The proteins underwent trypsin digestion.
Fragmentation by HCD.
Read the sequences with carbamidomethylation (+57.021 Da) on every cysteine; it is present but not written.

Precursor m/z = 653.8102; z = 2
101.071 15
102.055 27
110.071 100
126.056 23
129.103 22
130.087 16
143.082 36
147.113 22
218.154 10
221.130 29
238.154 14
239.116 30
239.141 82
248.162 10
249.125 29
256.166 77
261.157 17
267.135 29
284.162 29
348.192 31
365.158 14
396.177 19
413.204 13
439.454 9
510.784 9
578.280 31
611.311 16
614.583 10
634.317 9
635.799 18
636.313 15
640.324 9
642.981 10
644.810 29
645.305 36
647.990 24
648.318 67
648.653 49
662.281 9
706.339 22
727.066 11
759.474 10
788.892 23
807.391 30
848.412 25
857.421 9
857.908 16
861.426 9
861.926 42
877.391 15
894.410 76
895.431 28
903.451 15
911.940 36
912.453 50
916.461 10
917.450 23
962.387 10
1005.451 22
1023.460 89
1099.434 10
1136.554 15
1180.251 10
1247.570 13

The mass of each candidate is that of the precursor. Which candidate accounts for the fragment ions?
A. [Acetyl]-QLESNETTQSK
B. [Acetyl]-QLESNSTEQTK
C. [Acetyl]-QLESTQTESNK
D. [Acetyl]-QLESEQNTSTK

Pick C, [Acetyl]-QLESTQTESNK. b and y ions that find a matching peak: 7 for A, 8 for B, 11 for C and 8 for D.

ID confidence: 99%
What each peak is:
101.071	imm. Q
102.055	imm. E
129.103	y1-18
130.087	y1-17
143.082	a1
147.113	y1
256.166	a2
261.157	y2
267.135	b2-17
284.162	b2
348.192	y3
396.177	b3-17
413.204	b3
578.280	y5
644.810	parent-18^2+
645.305	parent-17^2+
706.339	y6
807.391	y7
877.391	y8-17
894.410	y8
1005.451	y9-18
1023.460	y9
1136.554	y10